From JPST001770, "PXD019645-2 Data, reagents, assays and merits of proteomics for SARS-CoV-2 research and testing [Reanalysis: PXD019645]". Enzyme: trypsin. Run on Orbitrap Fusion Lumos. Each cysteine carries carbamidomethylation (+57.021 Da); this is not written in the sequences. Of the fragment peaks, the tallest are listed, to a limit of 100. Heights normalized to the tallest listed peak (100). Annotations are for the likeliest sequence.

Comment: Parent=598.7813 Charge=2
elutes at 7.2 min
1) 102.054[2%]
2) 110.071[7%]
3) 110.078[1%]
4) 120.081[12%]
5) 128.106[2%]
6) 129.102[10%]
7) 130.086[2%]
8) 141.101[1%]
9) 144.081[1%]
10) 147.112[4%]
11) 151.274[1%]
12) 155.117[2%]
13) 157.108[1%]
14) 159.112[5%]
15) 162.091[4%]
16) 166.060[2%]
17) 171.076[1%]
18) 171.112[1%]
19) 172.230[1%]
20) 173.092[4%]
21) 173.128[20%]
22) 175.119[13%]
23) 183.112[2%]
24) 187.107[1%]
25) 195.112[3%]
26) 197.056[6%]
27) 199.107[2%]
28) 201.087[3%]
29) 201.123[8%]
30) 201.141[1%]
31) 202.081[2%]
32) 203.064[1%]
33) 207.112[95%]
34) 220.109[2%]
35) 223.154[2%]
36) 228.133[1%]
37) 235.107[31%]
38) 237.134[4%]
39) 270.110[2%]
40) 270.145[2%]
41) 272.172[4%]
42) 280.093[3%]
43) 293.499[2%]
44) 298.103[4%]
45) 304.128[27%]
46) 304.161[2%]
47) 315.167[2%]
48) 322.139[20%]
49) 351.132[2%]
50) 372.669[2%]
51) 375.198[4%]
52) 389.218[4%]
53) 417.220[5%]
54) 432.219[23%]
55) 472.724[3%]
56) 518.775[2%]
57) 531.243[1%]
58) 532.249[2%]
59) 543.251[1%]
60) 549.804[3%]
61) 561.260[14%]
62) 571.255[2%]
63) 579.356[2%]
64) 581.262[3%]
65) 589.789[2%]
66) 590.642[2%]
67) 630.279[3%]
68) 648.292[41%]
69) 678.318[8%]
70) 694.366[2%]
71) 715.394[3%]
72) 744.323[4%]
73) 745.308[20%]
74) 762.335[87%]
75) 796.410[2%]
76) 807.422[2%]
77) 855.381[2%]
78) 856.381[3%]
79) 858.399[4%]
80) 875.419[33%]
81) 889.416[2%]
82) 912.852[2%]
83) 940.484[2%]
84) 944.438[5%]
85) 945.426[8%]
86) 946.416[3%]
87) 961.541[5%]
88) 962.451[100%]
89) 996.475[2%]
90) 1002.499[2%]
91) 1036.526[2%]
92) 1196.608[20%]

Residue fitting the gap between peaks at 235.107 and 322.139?
The residue matching the gap of 87.032 is serine (S), residue mass 87.032.

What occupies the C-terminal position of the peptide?
That is arginine (R).

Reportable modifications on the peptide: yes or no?
Nope.

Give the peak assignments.
mz,ion
962.45,y9
207.11,a2
762.34,y7
648.29,y6
875.42,y8
235.11,b2
304.13,b3-H2O
432.22,y4
322.14,b3
173.13,int SL-CO
745.31,y7-NH3
561.26,y5
175.12,y1
120.08,immonium F
945.43,y9-NH3
201.12,int SL
944.44,y9-H2O
744.32,y7-H2O
173.09,int AE-CO
858.40,y8-NH3
375.20,y3
201.09,int AE
472.72,y9-H2O^2+
630.28,y6-H2O
202.08,int NS
304.16,y2
315.17,int SLN
102.05,immonium E
183.11,int SL-H2O
372.67,y7-H2O^2+
543.25,y5-H2O
228.13,int LN
157.11,y1-H2O

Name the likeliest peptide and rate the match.
SFSLNSEGAER
Estimated probability: 0.99
Other contenders: none

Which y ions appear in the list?
y1, y2, y3, y4, y5, y6, y7, y8 and y9.

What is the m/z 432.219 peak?
m/z 432.219 is assigned as y4, that is, the last 4 residues (GAER), charge 1+.

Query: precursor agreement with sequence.
From the calculated m/z, 598.7807, an error of +0.9 ppm follows.